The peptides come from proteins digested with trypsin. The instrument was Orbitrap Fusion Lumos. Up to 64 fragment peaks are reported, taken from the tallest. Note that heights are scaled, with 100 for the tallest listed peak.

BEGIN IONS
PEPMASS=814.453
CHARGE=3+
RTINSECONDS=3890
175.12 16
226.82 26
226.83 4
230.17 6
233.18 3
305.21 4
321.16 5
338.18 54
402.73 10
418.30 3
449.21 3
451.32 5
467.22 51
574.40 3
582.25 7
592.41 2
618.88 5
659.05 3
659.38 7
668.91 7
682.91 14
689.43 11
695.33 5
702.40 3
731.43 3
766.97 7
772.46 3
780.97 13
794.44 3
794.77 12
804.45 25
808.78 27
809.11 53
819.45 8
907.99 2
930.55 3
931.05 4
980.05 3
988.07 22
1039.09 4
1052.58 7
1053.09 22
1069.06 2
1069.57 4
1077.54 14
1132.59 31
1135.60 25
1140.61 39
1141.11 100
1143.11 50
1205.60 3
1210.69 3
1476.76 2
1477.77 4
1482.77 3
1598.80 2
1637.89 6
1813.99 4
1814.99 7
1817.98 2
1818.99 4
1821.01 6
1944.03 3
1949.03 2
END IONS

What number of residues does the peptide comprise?
Residues: 14.

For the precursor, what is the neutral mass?
2440.337 Da, found by subtracting 1.00728 from the m/z and multiplying the difference by 3.

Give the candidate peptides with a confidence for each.
[TMTpro]-LRDDK[TMTpro]QPVWLDEYR
Confidence: near certain

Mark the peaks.
175.12: y_1, 338.18: y_2, 467.22: y_3, 582.25: y_4, 695.33: y_5, 1077.54: y_8, 1205.60: y_9, 1637.89: y_10, 819.45: y_10²⁺, 418.30: b_1, 574.40: b_2, 689.43: b_3, 804.45: b_4, 402.73: b_4²⁺, 618.88: b_5²⁺, 682.91: b_6²⁺, 731.43: b_7²⁺, 780.97: b_8²⁺, 930.55: b_10²⁺, 988.07: b_11²⁺, 1052.58: b_12²⁺, 321.16: y_2-NH3, 449.21: y_3-H2O, 772.46: b_8-NH3²⁺, 808.78: precursor-NH3³⁺, 305.21: whole tag, 809.11: precursor-NH3³⁺ M+1, 931.05: b_10²⁺ M+1

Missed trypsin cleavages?
2, after R2 and K5.